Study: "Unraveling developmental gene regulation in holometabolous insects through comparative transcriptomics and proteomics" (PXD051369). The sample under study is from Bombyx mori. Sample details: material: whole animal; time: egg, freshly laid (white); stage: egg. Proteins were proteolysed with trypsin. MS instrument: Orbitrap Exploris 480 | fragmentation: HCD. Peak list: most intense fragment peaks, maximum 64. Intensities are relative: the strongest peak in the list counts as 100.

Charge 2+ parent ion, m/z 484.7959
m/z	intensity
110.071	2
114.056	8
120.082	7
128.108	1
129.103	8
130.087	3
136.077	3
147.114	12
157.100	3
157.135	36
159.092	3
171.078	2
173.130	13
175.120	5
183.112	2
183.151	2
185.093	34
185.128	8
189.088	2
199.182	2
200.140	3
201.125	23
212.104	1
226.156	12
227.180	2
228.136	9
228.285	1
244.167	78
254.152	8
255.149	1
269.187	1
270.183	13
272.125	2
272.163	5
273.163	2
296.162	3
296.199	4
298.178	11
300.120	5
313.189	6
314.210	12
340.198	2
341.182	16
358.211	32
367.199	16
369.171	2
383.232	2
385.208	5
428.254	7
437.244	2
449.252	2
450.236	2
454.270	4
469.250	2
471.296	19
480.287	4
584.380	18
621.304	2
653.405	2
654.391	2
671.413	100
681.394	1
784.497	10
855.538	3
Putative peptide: [Acetyl]-AAISLLNPK
Match confidence: 99%
Elemental formula: C44H77N11O13
Explained intensity: 89%
Bond coverage: 8 of 8
Protein: Chaperonin subunit 6a zeta (692796, Q2F6C3)
Measured neutral mass: 967.577 Da
Stretches of unproven order: none
Ions assigned:
671.413: y6
244.167: y2
157.135: internal AI-CO
185.093: b2
358.211: y3
201.125: internal IS
471.296: y4
584.380: y5
367.199: b4-H2O
341.182: y3-NH3
173.130: internal IS-CO
270.183: a3
226.156: y2-H2O
147.114: y1
314.210: internal ISL
298.178: b3
784.497: y7
228.136: internal LN
185.128: internal AI
129.103: y1-H2O
114.056: b1
254.152: internal AIS-H2O
428.254: internal SLLN
272.163: internal AIS
385.208: b4
480.287: b5-H2O
454.270: y4-NH3
296.199: internal ISL-H2O
130.087: y1-NH3
855.538: y8
200.140: internal LN-CO
157.100: a2
183.112: internal IS-H2O
653.405: y6-H2O
654.391: y6-NH3
340.198: y3-H2O
212.104: internal NP